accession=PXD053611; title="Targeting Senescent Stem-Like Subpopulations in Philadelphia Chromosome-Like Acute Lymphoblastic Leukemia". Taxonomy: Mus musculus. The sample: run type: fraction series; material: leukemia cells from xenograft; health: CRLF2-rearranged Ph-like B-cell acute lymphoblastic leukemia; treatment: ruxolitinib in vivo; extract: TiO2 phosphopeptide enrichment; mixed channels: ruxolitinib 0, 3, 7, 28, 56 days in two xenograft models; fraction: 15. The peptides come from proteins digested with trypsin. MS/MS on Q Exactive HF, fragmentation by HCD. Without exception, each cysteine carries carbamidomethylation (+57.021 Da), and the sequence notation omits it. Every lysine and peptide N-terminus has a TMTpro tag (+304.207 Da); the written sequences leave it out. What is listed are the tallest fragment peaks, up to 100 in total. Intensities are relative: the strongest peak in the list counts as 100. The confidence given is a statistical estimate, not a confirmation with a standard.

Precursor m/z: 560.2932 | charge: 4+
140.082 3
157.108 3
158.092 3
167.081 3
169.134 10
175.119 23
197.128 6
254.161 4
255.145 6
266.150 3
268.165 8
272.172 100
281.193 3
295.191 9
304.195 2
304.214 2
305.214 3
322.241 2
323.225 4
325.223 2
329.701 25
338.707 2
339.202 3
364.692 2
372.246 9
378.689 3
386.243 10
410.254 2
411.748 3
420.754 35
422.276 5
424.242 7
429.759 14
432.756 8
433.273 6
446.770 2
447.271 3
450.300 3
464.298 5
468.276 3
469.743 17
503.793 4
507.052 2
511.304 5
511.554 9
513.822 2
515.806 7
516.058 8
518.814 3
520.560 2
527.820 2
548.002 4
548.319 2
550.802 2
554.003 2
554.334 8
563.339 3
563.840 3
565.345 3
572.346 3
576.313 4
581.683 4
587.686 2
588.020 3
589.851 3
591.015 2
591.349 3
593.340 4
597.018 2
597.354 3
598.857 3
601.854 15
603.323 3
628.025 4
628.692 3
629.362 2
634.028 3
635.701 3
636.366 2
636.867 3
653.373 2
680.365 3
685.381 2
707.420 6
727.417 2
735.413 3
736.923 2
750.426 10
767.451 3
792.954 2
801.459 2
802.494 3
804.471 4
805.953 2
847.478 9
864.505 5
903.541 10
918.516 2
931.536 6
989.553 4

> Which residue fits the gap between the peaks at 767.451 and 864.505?
It works out to 97.054, which fits proline (P) (residue mass 97.053).

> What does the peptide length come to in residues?
16 residues in total.

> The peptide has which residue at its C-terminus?
The residue is arginine (R).

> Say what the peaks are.
157.108,y1-H2O
158.092,y1-NH3
169.134,int. PV-CO
175.119,y1
197.128,int. PV
254.161,y2-H2O
255.145,y2-NH3
266.150,int. APP
268.165,int. PVA
272.172,y2
295.191,b2++
305.214,whole tag
329.701,b3-H3PO4++
339.202,int. PVAA
378.689,b3++
386.243,b4-H3PO4++
424.242,y7-NH3++
432.756,y7++
433.273,b1
464.298,int. PPLR
468.276,y8++
469.743,b5-H3PO4++
503.793,y9++
572.346,b2-NH3
593.340,y11-NH3++
601.854,y11++
603.323,b8-H3PO4++
636.366,y12-H3PO4++
636.867,y12-H3PO4++ M+1
653.373,y5-NH3
750.426,y6-NH3
767.451,y6
847.478,y7-NH3
864.505,y7
918.516,y8-NH3
989.553,y9-NH3

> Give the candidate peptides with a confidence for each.
QRS(+79.97)LS(+79.97)PVAAPPLREPR
Confidence: 99%

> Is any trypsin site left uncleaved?
Yes, 2; the enzyme did not cut after R2 and R13.

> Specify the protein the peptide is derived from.
Putative RNA-binding protein 15B (Rbm15b, Q6PHZ5), residues 259 to 274.

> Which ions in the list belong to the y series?
y1, y2, y6, y7, y8, y9 and y11.